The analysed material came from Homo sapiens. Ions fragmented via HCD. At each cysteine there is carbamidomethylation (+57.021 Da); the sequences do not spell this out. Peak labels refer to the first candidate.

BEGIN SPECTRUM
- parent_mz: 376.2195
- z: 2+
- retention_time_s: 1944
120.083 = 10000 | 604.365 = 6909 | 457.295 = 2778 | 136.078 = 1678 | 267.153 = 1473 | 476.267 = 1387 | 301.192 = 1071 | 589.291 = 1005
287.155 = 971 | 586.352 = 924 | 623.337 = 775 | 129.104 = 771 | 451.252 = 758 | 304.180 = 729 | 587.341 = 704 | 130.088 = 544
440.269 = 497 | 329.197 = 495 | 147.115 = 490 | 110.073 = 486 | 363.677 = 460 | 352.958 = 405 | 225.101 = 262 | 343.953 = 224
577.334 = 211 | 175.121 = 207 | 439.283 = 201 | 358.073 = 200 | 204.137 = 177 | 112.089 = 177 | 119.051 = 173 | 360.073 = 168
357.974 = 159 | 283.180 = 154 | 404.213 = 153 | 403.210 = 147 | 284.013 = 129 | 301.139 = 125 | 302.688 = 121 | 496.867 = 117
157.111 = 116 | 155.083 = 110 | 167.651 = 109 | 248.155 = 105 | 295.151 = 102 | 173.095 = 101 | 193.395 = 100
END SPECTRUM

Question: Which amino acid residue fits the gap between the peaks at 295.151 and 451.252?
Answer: It works out to 156.101, which fits arginine (R) (residue mass 156.101).

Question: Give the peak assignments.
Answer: 147.115 [y1 +K], 204.137 [y2 +G], 301.192 [y3 +P], 457.295 [y4 +R], 604.365 [y5 +F], 302.688 [y5 2+], 295.151 [b2 +FF], 451.252 [b3 +R], 129.104 [y1-H2O], 130.088 [y1-NH3], 283.180 [y3-H2O], 439.283 [y4-H2O], 440.269 [y4-NH3], 587.341 [y5-NH3], 267.153 [a2], 155.083 [int(PG)], 304.180 [int(FR)], 112.089 [immonium R-NH3], 120.083 [immonium F]

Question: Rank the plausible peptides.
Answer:
1. FFRPGK (0.99)

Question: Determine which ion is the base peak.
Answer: mz=120.083; ion=immonium F; description=the immonium ion of phenylalanine